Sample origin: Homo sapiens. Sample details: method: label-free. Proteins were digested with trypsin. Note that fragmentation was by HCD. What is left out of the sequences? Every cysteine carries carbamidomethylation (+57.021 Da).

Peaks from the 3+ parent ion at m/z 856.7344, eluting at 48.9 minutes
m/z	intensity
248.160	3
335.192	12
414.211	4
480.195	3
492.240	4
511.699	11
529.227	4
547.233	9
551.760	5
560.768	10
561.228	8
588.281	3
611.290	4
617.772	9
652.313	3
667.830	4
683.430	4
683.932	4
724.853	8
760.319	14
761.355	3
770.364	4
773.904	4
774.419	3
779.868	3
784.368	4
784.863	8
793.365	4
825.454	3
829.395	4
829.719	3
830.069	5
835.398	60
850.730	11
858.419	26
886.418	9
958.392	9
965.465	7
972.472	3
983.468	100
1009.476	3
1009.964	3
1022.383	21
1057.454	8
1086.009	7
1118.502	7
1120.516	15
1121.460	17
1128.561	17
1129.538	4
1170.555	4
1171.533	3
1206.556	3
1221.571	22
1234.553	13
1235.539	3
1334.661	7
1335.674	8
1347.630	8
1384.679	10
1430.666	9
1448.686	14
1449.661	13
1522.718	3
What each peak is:
mz,ion
248.160,y2
335.192,y3
414.211,b4
492.240,y9^2+
511.699,b10^2+
551.760,y10-H2O^2+
560.768,y10^2+
561.228,b11^2+
588.281,b6
611.290,y11^2+
617.772,b12^2+
652.313,y6
667.830,y12^2+
760.319,b8
773.904,y14^2+
784.368,b15-H2O^2+
784.863,b15-NH3^2+
793.365,b15^2+
835.398,parent-CH4SO^3+
850.730,parent-H2O^3+
886.418,y8
958.392,b10-CH4SO
965.465,y9-H2O
983.468,y9
1009.476,b19^2+
1022.383,b10
1057.454,b11-CH4SO
1120.516,y10
1121.460,b11
1206.556,y23^2+
1221.571,y11
1234.553,b12
1334.661,y12
1335.674,y12 13C
1347.630,b13
1384.679,b14-CH4SO
1430.666,b14-H2O
1448.686,b14
Assignment: RGAESSGDM[+15.9949]DVLLTHPSFTSESTK
Conf.: 0.99
Chemical formula: C106H170N30O42S | Mass error: +0.2 ppm | Matched intensity: 75% | Bond coverage: 15 of 23 | Neutral mass: 2567.181 Da